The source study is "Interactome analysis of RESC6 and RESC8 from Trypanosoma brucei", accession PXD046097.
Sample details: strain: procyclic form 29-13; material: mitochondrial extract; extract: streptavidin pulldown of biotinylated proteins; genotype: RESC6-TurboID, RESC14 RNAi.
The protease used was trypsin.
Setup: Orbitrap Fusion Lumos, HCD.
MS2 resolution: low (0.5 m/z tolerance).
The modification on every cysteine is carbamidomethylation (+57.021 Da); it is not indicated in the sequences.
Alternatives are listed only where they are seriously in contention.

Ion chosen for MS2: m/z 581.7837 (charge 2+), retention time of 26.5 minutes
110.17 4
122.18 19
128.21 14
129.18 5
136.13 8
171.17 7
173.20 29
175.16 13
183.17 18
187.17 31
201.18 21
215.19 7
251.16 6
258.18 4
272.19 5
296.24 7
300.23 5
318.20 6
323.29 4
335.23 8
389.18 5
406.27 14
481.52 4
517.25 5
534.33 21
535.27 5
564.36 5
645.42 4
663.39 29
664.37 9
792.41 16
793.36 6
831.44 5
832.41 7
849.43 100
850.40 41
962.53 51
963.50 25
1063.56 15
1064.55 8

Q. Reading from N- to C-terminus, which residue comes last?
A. The residue is arginine (R).

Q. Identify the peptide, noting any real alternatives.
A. {"VTLGEEQACR": 0.99}

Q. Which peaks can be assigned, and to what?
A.
ion	m/z
a2	173.20
y1	175.16
b2-H2O	183.17
b2	201.18
b3-H2O	296.24
y2-NH3	318.20
y5-H2O(2+)	323.29
y2	335.23
y3-NH3	389.18
y3	406.27
y4-NH3	517.25
y4	534.33
y4 isotope	535.27
y5-H2O	645.42
y5	663.39
y5 isotope	664.37
y6	792.41
y6 isotope	793.36
y7-H2O	831.44
y7-NH3	832.41
y7	849.43
y7 isotope	850.40
y8	962.53
y8 isotope	963.50
y9	1063.56
y9 isotope	1064.55

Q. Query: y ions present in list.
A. y1, y2, y3, y4, y5, y6, y7, y8 and y9.

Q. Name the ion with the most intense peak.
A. The peak at m/z 849.43 comes from y7, that is, the last 7 residues (GEEQACR), charge 1+.

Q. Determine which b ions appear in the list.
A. b2.

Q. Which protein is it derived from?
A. Uncharacterized protein (Tb10.389.1160, Q388Z1), residues 49 to 58.